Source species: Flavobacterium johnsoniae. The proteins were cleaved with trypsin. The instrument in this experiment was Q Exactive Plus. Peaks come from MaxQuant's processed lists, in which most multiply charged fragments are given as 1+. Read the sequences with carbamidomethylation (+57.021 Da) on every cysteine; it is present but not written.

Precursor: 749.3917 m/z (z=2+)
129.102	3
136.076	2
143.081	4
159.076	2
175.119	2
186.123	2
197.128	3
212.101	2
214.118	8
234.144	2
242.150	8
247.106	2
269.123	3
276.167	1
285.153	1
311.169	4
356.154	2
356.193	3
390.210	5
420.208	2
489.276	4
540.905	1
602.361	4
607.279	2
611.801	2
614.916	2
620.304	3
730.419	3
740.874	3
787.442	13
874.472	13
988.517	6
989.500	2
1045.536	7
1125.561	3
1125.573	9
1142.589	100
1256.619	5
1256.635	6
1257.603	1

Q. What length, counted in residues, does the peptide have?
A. 16 residues in total.

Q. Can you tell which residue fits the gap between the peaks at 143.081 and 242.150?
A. Gap of 99.069 observed, consistent with residue mass 99.068 for valine (V).

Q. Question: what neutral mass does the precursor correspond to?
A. It is 1496.769 Da, since (m/z − 1.00728) × 2 gives that value.

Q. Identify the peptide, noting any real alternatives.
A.
1. AAVNPGNSGGALVNTR (0.99)

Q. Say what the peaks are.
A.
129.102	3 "n/a"
136.076	2 "n/a"
143.081	4 "b2"
159.076	2 "n/a"
175.119	2 "y1"
186.123	2 "int. VN-28"
197.128	3 "n/a"
212.101	2 "int. NP"
214.118	8 "int. VN"
234.144	2 "n/a"
242.150	8 "b3"
247.106	2 "n/a"
269.123	3 "int. NPG"
276.167	1 "y2"
285.153	1 "int. AVN"
311.169	4 "int. VNP"
356.154	2 "int. PGNS"
356.193	3 "b4"
390.210	5 "y3"
420.208	2 "n/a"
489.276	4 "y4"
540.905	1 "n/a"
602.361	4 "y5"
607.279	2 "b7-17"
611.801	2 "n/a"
614.916	2 "n/a"
620.304	3 "y13-17^2+"
730.419	3 "y7"
740.874	3 "precursor-17^2+"
787.442	13 "y8"
874.472	13 "y9"
988.517	6 "y10"
989.500	2 "n/a"
1045.536	7 "y11"
1125.561	3 "y12-17"
1125.573	9 "n/a"
1142.589	100 "y12"
1256.619	5 "n/a"
1256.635	6 "y13"
1257.603	1 "n/a"